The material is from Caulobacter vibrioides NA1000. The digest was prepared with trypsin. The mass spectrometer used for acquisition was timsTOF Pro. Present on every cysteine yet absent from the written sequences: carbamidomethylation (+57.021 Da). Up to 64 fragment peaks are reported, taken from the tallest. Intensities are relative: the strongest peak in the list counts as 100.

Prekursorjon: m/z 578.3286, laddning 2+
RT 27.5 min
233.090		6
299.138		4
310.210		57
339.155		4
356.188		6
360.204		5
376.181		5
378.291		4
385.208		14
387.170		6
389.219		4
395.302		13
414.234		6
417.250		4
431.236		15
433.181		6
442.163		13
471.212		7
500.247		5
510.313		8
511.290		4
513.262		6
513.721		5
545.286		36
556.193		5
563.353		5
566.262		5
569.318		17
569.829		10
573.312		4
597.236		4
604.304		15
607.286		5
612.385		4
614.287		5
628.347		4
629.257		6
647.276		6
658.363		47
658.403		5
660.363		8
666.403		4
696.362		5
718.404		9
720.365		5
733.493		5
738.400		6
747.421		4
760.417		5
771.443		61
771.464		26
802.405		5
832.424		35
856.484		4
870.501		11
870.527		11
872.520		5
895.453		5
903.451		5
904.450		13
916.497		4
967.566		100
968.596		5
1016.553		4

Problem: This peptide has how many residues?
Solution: 11 residues long.

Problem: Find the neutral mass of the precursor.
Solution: Computed: 1154.643 Da. Method: (m/z − 1.00728) × 2.

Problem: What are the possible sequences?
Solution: {"STPVILNAGQR": "confident, 99%"}

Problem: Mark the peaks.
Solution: 310.210 [int(PVI)], 360.204 [y3], 385.208 [b4], 431.236 [y4], 545.286 [y5], 569.318 [p-H2O(2+)], 658.363 [y6], 771.443 [y7], 870.527 [y8], 967.566 [y9]

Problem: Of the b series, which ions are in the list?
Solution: b4.